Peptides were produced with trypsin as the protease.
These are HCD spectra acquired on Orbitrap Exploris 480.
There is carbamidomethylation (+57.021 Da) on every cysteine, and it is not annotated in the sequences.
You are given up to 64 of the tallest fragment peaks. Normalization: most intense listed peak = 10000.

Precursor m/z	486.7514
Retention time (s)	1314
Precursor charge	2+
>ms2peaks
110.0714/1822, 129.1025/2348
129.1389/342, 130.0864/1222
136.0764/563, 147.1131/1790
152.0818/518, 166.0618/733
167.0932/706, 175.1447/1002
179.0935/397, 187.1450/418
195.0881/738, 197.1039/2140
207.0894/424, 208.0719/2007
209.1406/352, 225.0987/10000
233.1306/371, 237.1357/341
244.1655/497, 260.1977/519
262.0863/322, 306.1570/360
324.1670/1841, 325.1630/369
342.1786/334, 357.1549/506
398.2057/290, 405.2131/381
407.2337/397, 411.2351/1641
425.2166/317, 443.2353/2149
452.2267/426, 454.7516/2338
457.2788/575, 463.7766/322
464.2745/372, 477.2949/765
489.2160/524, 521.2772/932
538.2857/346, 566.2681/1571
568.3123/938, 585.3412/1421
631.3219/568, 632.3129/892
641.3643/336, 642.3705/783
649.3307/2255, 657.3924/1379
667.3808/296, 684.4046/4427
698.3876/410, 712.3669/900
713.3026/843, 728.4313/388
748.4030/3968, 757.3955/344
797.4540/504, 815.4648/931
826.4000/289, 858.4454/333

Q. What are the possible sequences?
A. SHVQNM(ox)IK
Certainty: very high, 99%

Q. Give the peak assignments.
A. 147.1131 -> y1; 260.1977 -> y2; 407.2337 -> y3; 521.2772 -> y4; 649.3307 -> y5; 748.4030 -> y6; 443.2353 -> y7(2+); 225.0987 -> b2; 324.1670 -> b3; 452.2267 -> b4; 566.2681 -> b5; 713.3026 -> b6; 357.1549 -> b6(2+); 129.1025 -> y1-18; 130.0864 -> y1-17; 457.2788 -> y4-64; 632.3129 -> y5-17; 684.4046 -> y6-64; 411.2351 -> y7-64(2+); 207.0894 -> b2-18; 306.1570 -> b3-18; 197.1039 -> a2; 454.7516 -> precursor-64(2+); 209.1406 -> internal-HV-28; 237.1357 -> internal-HV; 262.0863 -> internal-NM(ox); 342.1786 -> internal-VQN; 489.2160 -> internal-VQNM(ox); 110.0714 -> immonium H